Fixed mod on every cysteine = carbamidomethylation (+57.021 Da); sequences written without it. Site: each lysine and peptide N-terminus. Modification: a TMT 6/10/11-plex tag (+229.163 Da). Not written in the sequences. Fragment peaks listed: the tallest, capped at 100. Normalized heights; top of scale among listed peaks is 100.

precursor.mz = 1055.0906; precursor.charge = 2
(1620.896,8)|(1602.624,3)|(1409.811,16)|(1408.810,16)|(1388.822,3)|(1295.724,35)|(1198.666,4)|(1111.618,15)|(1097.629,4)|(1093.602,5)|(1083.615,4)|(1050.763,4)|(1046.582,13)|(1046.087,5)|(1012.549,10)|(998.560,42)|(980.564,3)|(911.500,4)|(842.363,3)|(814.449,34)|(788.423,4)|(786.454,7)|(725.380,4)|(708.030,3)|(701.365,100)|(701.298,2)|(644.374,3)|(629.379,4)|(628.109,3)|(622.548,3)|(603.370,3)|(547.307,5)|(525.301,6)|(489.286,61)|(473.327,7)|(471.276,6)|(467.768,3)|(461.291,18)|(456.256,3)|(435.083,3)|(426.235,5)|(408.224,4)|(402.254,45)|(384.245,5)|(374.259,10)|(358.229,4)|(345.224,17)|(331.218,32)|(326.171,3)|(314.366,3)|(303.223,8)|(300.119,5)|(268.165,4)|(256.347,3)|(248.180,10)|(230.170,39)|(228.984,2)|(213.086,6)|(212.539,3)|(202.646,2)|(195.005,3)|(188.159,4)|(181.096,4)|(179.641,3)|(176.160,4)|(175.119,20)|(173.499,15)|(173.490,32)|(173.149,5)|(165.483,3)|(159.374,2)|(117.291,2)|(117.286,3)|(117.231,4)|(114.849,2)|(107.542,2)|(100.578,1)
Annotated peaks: y1 +R 175.119 | y3 +AV 345.224 | y6 +AVE 644.374 | y8 +GS 788.423 | y10 +PL 998.560 | y11 +V 1097.629 | y12 +T 1198.666 | y13 +P 1295.724 | y14 +L 1408.810 | y16 +PD 1620.896 | b1 +T 331.218 | b2 +A 402.254 | b3 +S 489.286 | b5 +PD 701.365 | b6 +L 814.449 | b7 +P 911.500 | b8 +T 1012.549 | b9 +V 1111.618 | y4-18 456.256 | b2-18 384.245 | b3-18 471.276 | b9-18 1093.602 | a1 303.223 | a2 374.259 | a3 461.291 | a6 786.454 | prec-18^2 1046.087 | prec-17^2 1046.582 | internal PD 213.086 | internal PLG 268.165 | internal SPD 300.119 | internal PDL 326.171 | internal PLGSA 426.235 | internal PLGSAV 525.301 | intact tag 230.170 | y14 13C 1409.811
Top candidate: TASPDLPTVPLGSAVEAVR 99%
Elemental formula: C90[13C]4H158N23[15N]O30
Calculated mass: 2108.1680 Da
Bonds covered: 12 of 18
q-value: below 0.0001
Precursor neutral mass: 2108.167 Da
Order not shown by the fragments: P4-D5, P10-L11, G12-S13, A14-E16, A17-V18

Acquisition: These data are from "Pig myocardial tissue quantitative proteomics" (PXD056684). Taxon: Sus scrofa domesticus. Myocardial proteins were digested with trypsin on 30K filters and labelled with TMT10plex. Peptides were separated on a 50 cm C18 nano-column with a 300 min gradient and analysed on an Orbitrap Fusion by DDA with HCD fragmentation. Digestion of the proteins employed trypsin. Fragmentation by HCD; spectra measured on Orbitrap Fusion.